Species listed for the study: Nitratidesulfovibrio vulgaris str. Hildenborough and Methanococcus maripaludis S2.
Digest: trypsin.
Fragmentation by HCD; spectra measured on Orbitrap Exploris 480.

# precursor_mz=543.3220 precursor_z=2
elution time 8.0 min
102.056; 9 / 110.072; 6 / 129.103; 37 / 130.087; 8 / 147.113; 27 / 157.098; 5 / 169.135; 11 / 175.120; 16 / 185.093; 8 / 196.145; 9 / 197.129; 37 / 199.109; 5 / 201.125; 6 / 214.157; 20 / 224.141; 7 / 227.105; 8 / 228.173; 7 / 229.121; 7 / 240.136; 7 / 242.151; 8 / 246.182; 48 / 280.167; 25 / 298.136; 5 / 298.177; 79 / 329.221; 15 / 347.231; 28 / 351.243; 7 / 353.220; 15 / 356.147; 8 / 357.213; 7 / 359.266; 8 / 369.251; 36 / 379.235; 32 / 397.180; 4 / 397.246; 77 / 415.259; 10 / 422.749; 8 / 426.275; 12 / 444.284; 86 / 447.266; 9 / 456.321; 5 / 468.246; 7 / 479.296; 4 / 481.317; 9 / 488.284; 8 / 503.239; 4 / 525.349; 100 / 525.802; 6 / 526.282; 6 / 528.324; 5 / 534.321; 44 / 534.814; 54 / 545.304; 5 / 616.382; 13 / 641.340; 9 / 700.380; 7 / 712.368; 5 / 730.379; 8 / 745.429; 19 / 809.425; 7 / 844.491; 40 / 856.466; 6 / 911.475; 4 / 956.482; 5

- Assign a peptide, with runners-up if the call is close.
  * QIVEKNNIK | 99%

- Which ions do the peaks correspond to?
  147.113 (y1), 488.284 (y4), 616.382 (y5), 745.429 (y6), 844.491 (y7), 422.749 (y7(2+)), 479.296 (y8(2+)), 242.151 (b2), 129.103 (y1-18), 130.087 (y1-17), 357.213 (y3-17), 224.141 (b2-18), 809.425 (b7-17), 214.157 (a2), 534.321 (parent-18(2+)), 534.814 (parent-17(2+)), 102.056 (imm(E))

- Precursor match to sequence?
  The error is +5.0 ppm, given a calculated m/z of 543.3193.

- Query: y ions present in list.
  y1, y4, y5, y6, y7 and y8.